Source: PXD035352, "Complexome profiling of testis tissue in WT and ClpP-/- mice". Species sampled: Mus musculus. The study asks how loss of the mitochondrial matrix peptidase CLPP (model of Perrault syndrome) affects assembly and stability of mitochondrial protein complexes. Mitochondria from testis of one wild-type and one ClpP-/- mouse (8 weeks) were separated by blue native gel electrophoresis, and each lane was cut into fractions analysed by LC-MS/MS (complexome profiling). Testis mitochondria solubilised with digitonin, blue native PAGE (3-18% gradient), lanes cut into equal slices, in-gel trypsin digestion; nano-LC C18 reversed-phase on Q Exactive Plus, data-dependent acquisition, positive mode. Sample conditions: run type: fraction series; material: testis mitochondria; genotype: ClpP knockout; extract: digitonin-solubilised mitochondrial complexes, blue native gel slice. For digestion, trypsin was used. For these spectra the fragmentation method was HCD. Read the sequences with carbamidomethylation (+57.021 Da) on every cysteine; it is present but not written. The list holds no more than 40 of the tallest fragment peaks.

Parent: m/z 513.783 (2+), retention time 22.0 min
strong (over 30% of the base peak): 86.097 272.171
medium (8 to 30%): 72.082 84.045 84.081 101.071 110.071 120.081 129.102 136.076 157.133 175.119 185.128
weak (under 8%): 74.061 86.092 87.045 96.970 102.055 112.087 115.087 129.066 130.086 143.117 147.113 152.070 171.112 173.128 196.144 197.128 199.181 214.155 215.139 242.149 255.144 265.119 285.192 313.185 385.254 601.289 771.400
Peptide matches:
1. ALEQAELPR: 95%
Mods: none; Chemical formula: C44H75N13O15; Calculated monoisotopic mass: 1025.5506 Da; Bond coverage: 4 of 8; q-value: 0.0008; From protein: Out at first protein homolog (Oaf, Q8QZR4); Location: 207-215; Neutral mass: 1025.551 Da
Matched peaks: Imm-L/I 86.10; y2+ 272.17; y1+ 175.12; b2+ 185.13; a2+ 157.13; Imm-E-H2O 84.05; Imm-Q 101.07; Imm-E 102.06; y2-NH3+ 255.14; Imm-R-NH3 112.09; y3+ 385.25